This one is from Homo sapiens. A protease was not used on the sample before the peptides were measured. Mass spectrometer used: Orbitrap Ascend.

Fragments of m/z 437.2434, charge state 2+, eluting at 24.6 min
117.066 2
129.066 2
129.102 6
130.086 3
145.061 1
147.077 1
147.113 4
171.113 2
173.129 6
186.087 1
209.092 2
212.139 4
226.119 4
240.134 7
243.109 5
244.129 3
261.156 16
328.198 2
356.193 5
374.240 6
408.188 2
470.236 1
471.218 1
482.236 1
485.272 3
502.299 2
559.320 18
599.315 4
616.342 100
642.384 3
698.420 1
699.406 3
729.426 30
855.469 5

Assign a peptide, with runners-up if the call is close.
GSLGGQINK (firm, 99%)

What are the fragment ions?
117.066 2 [a2]
129.066 2 [?]
129.102 6 [y1-H2O]
130.086 3 [y1-NH3]
145.061 1 [b2]
147.077 1 [?]
147.113 4 [y1]
171.113 2 [LG internal]
173.129 6 [?]
186.087 1 [GQ internal]
209.092 2 [?]
212.139 4 [?]
226.119 4 [?]
240.134 7 [b3-H2O]
243.109 5 [GGQ internal]
244.129 3 [y2-NH3]
261.156 16 [y2]
328.198 2 [?]
356.193 5 [QIN internal]
374.240 6 [y3]
408.188 2 [?]
470.236 1 [?]
471.218 1 [?]
482.236 1 [b6-H2O]
485.272 3 [y4-NH3]
502.299 2 [y4]
559.320 18 [y5]
599.315 4 [y6-NH3]
616.342 100 [y6]
642.384 3 [?]
698.420 1 [?]
699.406 3 [?]
729.426 30 [y7]
855.469 5 [?]

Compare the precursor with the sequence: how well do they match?
Compared with the calculated m/z (437.2431), the error amounts to +0.8 ppm.

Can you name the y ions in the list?
y1, y2, y3, y4, y5, y6 and y7.